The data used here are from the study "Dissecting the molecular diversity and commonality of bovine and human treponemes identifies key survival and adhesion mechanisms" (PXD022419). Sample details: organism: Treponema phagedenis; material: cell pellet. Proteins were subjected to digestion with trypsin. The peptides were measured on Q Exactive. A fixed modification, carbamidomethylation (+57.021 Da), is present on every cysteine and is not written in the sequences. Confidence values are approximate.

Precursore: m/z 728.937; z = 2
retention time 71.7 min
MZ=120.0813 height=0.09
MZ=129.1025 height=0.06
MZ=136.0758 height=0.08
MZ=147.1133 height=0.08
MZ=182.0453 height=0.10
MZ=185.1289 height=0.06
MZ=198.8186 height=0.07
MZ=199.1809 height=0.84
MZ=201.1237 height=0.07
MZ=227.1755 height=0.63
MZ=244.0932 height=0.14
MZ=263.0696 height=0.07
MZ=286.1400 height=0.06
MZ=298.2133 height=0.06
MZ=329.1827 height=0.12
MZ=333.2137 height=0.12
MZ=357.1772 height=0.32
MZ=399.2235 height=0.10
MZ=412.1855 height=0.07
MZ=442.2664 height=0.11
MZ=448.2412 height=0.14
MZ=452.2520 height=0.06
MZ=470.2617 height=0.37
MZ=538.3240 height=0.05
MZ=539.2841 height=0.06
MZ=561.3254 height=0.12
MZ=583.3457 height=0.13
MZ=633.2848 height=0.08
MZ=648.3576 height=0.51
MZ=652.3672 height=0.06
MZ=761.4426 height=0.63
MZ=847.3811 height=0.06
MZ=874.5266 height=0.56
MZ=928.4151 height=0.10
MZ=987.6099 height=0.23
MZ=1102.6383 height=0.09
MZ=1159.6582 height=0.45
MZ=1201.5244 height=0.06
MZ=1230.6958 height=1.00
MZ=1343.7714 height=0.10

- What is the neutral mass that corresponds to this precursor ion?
  The m/z less the proton mass (1.00728), all multiplied by 2, is 1455.859 Da.

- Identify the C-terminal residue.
  Lysine (K).

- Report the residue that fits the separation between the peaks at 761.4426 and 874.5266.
  The distance between the peaks is 113.0840, which fits the residue mass of leucine or isoleucine (L/I), 113.0841.

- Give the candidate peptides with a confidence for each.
  ILAGDIIISLDSVK
Confidence in the match: 99%
Close rivals: none close

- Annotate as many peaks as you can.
  y1	147.1133
y3	333.2137
y4	448.2412
y5	561.3254
y6	648.3576
y7	761.4426
y8	874.5266
y9	987.6099
y10	1102.6383
y11	1159.6582
y12	1230.6958
y13	1343.7714
b2	227.1755
b3	298.2133
b5	470.2617
b6	583.3457
y1-18	129.1025
b5-18	452.2520
a2	199.1809
a5	442.2664
internal-LA	185.1289
internal-IS	201.1237
internal-AGD	244.0932
internal-GDI	286.1400
internal-LAGD	357.1772
internal-GDII	399.2235